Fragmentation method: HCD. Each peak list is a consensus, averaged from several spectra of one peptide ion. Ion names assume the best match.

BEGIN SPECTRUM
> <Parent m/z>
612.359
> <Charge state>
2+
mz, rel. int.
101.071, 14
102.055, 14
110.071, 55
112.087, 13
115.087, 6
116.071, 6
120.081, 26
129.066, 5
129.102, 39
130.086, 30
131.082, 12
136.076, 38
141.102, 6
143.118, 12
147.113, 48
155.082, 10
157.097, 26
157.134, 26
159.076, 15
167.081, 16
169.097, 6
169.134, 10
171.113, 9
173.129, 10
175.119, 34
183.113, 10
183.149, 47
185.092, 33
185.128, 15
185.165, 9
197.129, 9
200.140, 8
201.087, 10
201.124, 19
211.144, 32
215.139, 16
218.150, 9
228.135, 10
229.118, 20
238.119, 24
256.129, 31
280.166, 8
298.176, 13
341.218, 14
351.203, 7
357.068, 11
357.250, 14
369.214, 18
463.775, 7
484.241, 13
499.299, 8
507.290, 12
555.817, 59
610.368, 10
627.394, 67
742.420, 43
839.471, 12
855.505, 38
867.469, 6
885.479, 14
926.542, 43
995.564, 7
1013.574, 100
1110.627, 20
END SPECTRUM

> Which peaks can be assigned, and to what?
- 147.113: y1+ +K
- 357.250: y3+ +PL
- 627.394: y5+ +NR
- 742.420: y6+ +D
- 855.505: y7+ +L
- 926.542: y8+ +A
- 463.775: y8++
- 1013.574: y9+ +S
- 507.290: y9++
- 1110.627: y10+ +P
- 555.817: y10++
- 211.144: b2+ +LP
- 298.176: b3+ +S
- 369.214: b4+ +A
- 867.469: b8+
- 129.102: y1-H2O+
- 130.086: y1-NH3+
- 610.368: y5-NH3+
- 995.564: y9-H2O+
- 280.166: b3-H2O+
- 351.203: b4-H2O+
- 183.149: a2+
- 341.218: a4+
- 839.471: a8+
- 131.082: internal-SA-CO
- 157.097: internal-PS-CO
- 157.134: internal-AL-CO
- 159.076: internal-SA
- 167.081: internal-PS-H2O
- 185.092: internal-PS
- 185.128: internal-AL
- 201.124: internal-LD-CO
- 229.118: internal-LD
- 238.119: internal-PSA-H2O
- 256.129: internal-PSA
- 484.241: internal-PSALD
- 112.087: immonium R-NH3

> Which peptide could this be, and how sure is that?
LPSALDNRPLK (99%)